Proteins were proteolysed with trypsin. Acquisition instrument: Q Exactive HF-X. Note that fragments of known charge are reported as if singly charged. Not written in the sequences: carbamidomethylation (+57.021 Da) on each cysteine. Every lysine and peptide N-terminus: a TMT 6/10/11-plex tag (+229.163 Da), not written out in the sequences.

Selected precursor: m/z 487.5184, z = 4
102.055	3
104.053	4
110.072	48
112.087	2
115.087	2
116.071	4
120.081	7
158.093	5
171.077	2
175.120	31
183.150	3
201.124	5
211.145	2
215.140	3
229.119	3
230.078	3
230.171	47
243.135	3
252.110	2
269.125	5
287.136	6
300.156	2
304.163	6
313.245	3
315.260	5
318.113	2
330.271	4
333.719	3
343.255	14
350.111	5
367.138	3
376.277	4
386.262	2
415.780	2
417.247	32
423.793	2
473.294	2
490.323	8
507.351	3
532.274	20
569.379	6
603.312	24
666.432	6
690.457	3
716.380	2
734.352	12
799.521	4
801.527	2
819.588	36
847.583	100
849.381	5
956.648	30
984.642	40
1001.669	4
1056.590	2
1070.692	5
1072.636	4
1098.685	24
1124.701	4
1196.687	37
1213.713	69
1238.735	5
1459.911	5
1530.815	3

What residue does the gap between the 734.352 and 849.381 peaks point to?
It works out to 115.029, which fits aspartate (D) (residue mass 115.027).

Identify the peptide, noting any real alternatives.
LFKHNDMADLER
Posterior probability: 0.99

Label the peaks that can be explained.
847.583 b3, 1213.713 b6, 110.072 imm. H, 230.171 intact tag, 984.642 b4, 1196.687 b6-NH3, 819.588 a3, 417.247 y3, 175.120 y1, 956.648 a4, 603.312 y5, 1098.685 b5, 532.274 y4, 343.255 b1, 734.352 y6, 490.323 b2, 120.081 imm. F, 287.136 y2-NH3, 304.163 y2, 201.124 internal-DL-CO, 158.093 y1-NH3, 1070.692 a5, 315.260 a1, 849.381 y7, 104.053 imm. M, 230.078 internal-ND, 102.055 imm. E, 243.135 internal-LE, 229.119 internal-DL, 1530.815 b9, 367.138 internal-HND, 215.140 internal-LE-CO, 318.113 internal-DMA, 300.156 internal-ADL, 252.110 internal-HN, 415.780 b3-NH3(2+), 112.087 imm. R-NH3

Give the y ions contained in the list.
y1, y2, y3, y4, y5, y6 and y7.

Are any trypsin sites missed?
Number missed: 1, directly after K3.